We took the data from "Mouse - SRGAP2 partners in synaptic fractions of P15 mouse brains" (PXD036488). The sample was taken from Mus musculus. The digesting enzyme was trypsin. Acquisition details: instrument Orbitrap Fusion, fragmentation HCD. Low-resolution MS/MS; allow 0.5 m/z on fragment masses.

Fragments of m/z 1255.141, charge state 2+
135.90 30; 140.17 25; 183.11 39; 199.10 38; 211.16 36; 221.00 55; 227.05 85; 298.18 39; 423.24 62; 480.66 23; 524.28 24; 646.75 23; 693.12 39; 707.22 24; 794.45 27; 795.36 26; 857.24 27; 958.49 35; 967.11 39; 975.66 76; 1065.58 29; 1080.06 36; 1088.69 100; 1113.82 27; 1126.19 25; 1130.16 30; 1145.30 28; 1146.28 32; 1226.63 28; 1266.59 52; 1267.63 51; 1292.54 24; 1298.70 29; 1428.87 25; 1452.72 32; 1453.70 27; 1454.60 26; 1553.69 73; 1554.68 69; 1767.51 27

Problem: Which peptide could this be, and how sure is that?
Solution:
1. GYLPEPVTVTWNSGTLTNGVRTF, 99%

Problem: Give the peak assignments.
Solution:
135.90  imm. Y
221.00  b2
423.24  y3
794.45  y7
857.24  b8
975.66  y18^2
1065.58  y10
1088.69  y20^2
1145.30  y21^2
1226.63  y22^2
1266.59  y12
1267.63  y12 M+1
1452.72  y13
1453.70  y13 M+1
1553.69  y14
1554.68  y14 M+1

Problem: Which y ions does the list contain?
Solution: y3, y7, y10, y12, y13, y14, y18, y20, y21 and y22.

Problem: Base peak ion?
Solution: The peak at m/z 1088.69 is assigned to y20^2, which represents the last 20 residues (PEPVTVTWNSGTLTNGVRTF), charge 2+.